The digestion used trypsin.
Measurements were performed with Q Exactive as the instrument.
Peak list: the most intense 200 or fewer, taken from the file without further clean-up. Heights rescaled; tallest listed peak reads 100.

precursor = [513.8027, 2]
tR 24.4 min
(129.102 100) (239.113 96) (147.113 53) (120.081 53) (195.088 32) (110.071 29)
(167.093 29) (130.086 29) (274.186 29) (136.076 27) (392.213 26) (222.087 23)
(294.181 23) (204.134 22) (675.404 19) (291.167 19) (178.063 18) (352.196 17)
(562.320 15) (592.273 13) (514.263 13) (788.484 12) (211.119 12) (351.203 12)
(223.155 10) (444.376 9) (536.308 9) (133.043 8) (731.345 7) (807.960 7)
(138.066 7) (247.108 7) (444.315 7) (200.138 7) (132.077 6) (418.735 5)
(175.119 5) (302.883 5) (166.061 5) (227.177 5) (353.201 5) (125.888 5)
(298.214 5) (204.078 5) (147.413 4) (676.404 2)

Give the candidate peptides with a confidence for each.
THIIAVTSGK [0.99]

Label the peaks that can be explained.
immonium H 110.071; y1-H2O 129.102; y1-NH3 130.086; y1 147.113; y2 204.134; a2 211.119; int II 227.177; b2 239.113; y3 291.167; int IIA 298.214; b3 352.196; b3 13C 353.201; y4 392.213; y6 562.320; y7 675.404; y7 13C 676.404; y8 788.484

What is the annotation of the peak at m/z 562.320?
Identity of m/z 562.320: y6 - the last 6 residues (AVTSGK), charge 1+.

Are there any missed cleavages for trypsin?
It has none.